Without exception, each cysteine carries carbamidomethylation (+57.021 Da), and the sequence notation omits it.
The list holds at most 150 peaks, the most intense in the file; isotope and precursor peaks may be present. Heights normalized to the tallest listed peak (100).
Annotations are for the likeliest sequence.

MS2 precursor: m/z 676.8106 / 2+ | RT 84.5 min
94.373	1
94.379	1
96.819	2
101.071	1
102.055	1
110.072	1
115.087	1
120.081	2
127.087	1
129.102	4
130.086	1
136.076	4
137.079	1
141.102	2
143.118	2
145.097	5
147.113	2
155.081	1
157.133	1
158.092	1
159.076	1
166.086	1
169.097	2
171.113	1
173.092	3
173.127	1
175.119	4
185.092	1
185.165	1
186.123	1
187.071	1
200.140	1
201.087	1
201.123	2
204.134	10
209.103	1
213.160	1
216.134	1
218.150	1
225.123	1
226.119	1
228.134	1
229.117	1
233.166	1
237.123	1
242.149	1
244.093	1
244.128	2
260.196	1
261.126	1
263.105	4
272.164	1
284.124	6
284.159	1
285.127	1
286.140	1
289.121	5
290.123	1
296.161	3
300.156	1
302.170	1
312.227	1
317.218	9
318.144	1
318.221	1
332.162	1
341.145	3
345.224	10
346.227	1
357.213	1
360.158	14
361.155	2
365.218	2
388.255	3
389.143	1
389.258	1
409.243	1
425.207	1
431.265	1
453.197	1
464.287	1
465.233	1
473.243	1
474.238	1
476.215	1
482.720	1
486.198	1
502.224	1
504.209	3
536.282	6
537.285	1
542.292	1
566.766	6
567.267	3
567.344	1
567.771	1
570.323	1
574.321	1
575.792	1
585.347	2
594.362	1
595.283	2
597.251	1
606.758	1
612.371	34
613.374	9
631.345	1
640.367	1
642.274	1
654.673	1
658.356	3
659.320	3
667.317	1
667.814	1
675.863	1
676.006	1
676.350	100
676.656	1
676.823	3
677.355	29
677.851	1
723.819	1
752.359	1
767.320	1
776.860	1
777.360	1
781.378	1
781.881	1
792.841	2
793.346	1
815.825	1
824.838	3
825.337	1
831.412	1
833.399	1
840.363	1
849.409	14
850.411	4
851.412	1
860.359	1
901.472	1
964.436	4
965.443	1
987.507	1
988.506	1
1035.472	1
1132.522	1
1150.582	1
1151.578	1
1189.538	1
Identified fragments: 175.119 y1 | 536.282 y4 | 752.359 y6 | 849.409 y7 | 425.207 y7^2 | 964.436 y8 | 482.720 y8^2 | 1035.472 y9 | 1132.522 y10 | 566.766 y10^2 | 1189.538 y11 | 595.283 y11^2 | 318.144 b3 | 504.209 b5 | 158.092 y1-NH3 | 486.198 b5-H2O | 476.215 a5 | 226.119 int(GPA) | 284.124 int(PAD) | 341.145 int(GPAD) | 597.251 int(PADPTD) | 136.076 imm(Y) | 137.079 imm(Y)+i | 285.127 int(PAD)+i | 537.285 y4+i | 567.267 y10^2+i | 567.771 y10^2+2i | 850.411 y7+i | 851.412 y7+2i | 965.443 y8+i
Suggested sequence: YGPADPTDPTYR
Confidence in the match: very high
Other contenders: nothing close
Precursor error: +1.6 ppm | Cleavages seen: 8 of 11 | Observed mass: 1351.607 Da | Specificity: one end was not made by the enzyme | Stretches of unproven order: T7-D8, P9-Y11

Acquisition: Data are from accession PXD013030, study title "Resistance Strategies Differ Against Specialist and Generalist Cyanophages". The sample: organism: Synechococcus; treatment: cyanophage infection. Digestion was done with trypsin. Measured on Q Exactive (HCD).